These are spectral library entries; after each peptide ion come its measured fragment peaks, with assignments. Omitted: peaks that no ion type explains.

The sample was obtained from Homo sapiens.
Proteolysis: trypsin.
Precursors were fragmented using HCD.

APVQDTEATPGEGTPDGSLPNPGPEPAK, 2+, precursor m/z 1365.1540
141.102 51 a2
169.097 86 b2
169.134 105 int(PV-CO)
197.129 77 int(PV)
244.094 49 int(QD)
268.167 56 b3
315.204 194 y3
325.188 303 int(PVQ)
381.179 107 int(PGPE)
396.227 102 b4
440.216 412 int(PVQD)
511.253 202 b5
541.304 92 y5
567.279 50 int(PDGSLP)
594.289 50 b6-H2O
598.322 63 y6
670.307 146 int(PVQDTE)
677.361 56 y7-H2O
695.375 999 y7
723.331 115 b7-H2O
741.343 323 b7
784.386 48 a8
794.366 67 b8-H2O
812.380 253 b8
885.429 55 a9
889.447 47 y9-NH3
895.418 553 b9-H2O
906.470 655 y9
913.425 355 b9
1019.556 72 y10
1106.590 81 y11
1163.606 465 y12
1196.553 84 b12
1278.626 106 y13
1336.604 103 b14-H2O
1354.623 93 b14
1375.689 564 y14
1533.766 161 y16
1719.819 70 y18
1798.885 103 y19-H2O
1816.879 796 y19
1917.928 100 y20
1918.920 135 y20 13C
1988.966 66 y21
Confidence in the match: high

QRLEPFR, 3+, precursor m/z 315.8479
158.093 40 y1-NH3
175.119 393 y1
210.124 255 y3^2
217.135 52 int(PF-CO)
245.130 37 int(PF)
255.146 117 b4-H2O^2
255.640 47 b4-NH3^2
264.150 28 b4^2
267.157 30 b2-H2O
268.141 556 b2-NH3
285.167 160 b2
305.161 65 y2-NH3
309.844 119 precursor-H2O^3
322.188 383 y2
370.257 31 a3
381.225 355 b3-NH3
398.251 74 b3
400.235 23 y6-H2O^2
401.228 40 y3-H2O
402.212 76 y3-NH3
409.238 54 y6^2
419.241 999 y3
499.300 49 a4
510.268 211 b4-NH3
527.295 94 b4
530.273 162 y4-H2O
548.281 34 y4
661.368 68 y5
754.383 23 b6-NH3
Confidence in the match: high